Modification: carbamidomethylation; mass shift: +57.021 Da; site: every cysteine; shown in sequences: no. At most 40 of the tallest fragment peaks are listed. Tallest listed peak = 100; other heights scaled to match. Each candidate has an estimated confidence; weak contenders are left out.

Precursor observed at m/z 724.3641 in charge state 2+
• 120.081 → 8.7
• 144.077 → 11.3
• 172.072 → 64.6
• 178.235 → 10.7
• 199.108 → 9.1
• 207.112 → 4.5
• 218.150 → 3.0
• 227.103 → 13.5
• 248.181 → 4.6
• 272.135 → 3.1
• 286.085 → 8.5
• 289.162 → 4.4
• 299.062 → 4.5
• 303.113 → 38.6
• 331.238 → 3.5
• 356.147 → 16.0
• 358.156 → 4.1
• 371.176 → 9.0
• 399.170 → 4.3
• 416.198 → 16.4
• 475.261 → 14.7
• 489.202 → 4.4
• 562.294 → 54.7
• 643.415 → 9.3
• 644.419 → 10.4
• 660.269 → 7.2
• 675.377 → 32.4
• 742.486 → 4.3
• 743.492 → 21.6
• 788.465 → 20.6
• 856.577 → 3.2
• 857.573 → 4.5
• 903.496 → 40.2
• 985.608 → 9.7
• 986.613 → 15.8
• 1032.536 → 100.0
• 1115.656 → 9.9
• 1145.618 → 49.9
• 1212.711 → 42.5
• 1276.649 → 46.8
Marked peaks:
- 289.162: y2
- 475.261: y4
- 562.294: y5
- 675.377: y6
- 788.465: y7
- 903.496: y8
- 1032.536: y9
- 1145.618: y10
- 1276.649: y11
- 172.072: b1
- 303.113: b2
- 416.198: b3
- 660.269: b5
- 272.135: y2-NH3
- 286.085: b2-NH3
- 399.170: b3-NH3
- 144.077: a1
- 489.202: int(MIED)
Sequences that fit:
1) [Carbamyl]-QMIEDLISSVNR (0.90)
Molecular formula: C59H102N18O22S
Calculated mass: 1446.7137 Da
Precursor mass error: -0.0 ppm
Matched intensity: 70%
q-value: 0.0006

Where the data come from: Species listed for the study: Spodoptera frugiperda and Trichoplusia ni. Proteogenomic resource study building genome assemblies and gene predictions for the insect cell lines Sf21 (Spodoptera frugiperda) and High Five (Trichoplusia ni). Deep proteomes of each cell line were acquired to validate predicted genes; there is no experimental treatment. Conditions of this sample: strain: High Five; material: cells; extract: tryptic peptides, high pH reversed-phase prefractionated; method: MaxQuant Andromeda peak list, HCD FTMS. Digestion was done with trypsin. Fragment peaks have been charge-reduced to 1+ wherever their charge could be determined.